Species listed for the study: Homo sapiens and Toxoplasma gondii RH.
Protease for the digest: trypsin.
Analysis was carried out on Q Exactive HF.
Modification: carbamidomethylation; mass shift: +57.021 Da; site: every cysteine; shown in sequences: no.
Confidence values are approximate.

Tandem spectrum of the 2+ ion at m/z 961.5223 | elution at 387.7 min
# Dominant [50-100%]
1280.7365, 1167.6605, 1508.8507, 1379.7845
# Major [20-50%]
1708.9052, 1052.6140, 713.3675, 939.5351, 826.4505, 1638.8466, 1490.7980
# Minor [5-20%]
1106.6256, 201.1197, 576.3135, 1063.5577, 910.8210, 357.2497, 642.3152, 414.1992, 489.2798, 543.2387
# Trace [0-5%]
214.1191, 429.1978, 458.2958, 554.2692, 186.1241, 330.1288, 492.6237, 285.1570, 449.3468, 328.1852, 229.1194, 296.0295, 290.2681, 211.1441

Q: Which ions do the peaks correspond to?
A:
  489.28 y4
  576.31 y5
  713.37 y6
  826.45 y7
  939.54 y8
  1052.61 y9
  1167.66 y10
  1280.74 y11
  1379.78 y12
  1508.85 y13
  1708.91 y15
  214.12 b2
  285.16 b3
  414.20 b4
  543.24 b5
  642.32 b6
  186.12 a2
  229.12 internal EV
  328.19 internal VID
  330.13 internal AEE
  429.20 internal VAEE

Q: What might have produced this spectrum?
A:
- NVAEEVIDLLLHSVQSR	99%

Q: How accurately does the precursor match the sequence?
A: Theoretical m/z 961.5207; mass error +1.6 ppm.

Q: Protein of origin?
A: Signal recognition particle protein, putative (BN1205_079880, V4ZHI2, Toxoplasma gondii), residues 282 to 298.